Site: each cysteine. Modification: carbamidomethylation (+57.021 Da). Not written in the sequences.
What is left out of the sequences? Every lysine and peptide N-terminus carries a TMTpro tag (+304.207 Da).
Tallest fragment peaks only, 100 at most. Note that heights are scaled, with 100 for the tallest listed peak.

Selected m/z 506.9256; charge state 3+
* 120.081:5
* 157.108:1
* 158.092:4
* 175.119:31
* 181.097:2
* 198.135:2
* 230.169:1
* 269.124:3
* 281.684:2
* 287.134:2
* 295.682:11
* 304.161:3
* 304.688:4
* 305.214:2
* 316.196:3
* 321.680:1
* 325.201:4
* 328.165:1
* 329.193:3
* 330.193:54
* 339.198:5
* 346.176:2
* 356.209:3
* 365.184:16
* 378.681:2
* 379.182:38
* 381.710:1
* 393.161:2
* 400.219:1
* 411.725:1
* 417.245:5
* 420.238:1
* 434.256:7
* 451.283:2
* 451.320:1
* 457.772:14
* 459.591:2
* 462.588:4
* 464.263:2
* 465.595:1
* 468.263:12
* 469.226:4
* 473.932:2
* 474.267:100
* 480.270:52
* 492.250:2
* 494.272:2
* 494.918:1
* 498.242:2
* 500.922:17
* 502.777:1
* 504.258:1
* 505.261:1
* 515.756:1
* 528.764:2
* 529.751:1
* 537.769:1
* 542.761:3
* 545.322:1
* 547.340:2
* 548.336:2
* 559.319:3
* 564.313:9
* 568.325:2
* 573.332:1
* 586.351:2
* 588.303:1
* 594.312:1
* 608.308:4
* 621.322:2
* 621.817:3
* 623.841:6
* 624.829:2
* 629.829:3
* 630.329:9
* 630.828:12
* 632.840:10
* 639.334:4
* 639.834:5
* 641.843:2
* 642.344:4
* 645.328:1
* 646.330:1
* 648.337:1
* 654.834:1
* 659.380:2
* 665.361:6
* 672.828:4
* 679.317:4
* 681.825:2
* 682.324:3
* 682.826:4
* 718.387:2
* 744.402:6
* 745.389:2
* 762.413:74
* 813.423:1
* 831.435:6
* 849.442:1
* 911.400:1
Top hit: ERS[+79.9663]PTFLER 99%
PTMs: phosphorylation on S3; Formula: C57[13C]7H105N16[15N]2O22P; Precursor error: -0.9 ppm; Share of listed intensity explained: 63%; Bond coverage: 8 of 8; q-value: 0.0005; Protein: Electrogenic sodium bicarbonate cotransporter 1 (SLC4A4, Q9Y6R1); Taxon: Homo sapiens; Order not shown by the fragments: none
Interpreted peaks:
- F immonium, 120.08
- y1-H2O, 157.11
- y1-NH3, 158.09
- y1, 175.12
- y2-NH3, 287.13
- b2^2, 295.68
- y2, 304.16
- intact tag, 305.21
- internal-PTF-H2O, 328.17
- b3-H3PO4^2, 330.19
- internal-PTF, 346.18
- b3^2, 379.18
- y6^2, 381.71
- y3-NH3, 400.22
- y3, 417.25
- b1, 434.26
- b5-H2O^2, 469.23
- parent-H3PO4^3, 474.27
- y8-H3PO4^2, 494.27
- parent-H2O^3, 500.92
- b6-H3PO4^2, 502.78
- b6-H2O^2, 542.76
- b7-H3PO4^2, 559.32
- y4, 564.31
- b2-NH3, 573.33
- internal-PTFLE, 588.30
- b7^2, 608.31
- b8-H3PO4^2, 623.84
- y5-NH3, 648.34
- b3-H3PO4, 659.38
- y5, 665.36
- b8^2, 672.83
- y6-H2O, 744.40
- y6-NH3, 745.39
- y6, 762.41
- y7-H3PO4, 831.44
- y7-H2O, 911.40

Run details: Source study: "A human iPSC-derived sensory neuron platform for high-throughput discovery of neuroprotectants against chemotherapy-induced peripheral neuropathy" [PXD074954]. Sample species: Homo sapiens. Sample details: run type: fraction series; extract: Fe-NTA phosphopeptide enrichment; fraction: 23. The enzyme used for digestion was trypsin. The measurements used Orbitrap Ascend as the mass spectrometer and HCD for fragmentation.